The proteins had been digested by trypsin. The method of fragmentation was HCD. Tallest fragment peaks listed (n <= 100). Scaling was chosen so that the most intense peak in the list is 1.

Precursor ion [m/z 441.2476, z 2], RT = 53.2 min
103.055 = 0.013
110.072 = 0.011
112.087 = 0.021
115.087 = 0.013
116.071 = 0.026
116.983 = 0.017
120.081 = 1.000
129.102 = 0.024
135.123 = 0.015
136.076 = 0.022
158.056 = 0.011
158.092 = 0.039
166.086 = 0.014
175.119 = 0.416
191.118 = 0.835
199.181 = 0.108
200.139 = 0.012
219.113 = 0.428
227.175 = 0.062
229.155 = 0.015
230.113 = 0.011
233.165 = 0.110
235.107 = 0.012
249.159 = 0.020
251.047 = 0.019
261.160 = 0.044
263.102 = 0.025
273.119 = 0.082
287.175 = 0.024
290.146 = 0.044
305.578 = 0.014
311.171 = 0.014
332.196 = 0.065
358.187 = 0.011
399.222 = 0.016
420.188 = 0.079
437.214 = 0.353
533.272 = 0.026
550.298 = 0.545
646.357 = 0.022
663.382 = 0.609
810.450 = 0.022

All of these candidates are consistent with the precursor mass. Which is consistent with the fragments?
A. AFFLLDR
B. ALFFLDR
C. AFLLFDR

C

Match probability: 99%
Ion assignments:
mz,ion
112.087,imm. R-NH3
120.081,imm. F
158.092,y1-NH3
175.119,y1
191.118,a2
199.181,int. LL-CO
219.113,b2
227.175,int. LL
233.165,int. FL-CO
235.107,int. FD-CO
261.160,int. FL
263.102,int. FD
273.119,y2-NH3
290.146,y2
332.196,b3
420.188,y3-NH3
437.214,y3
533.272,y4-NH3
550.298,y4
646.357,y5-NH3
663.382,y5
810.450,y6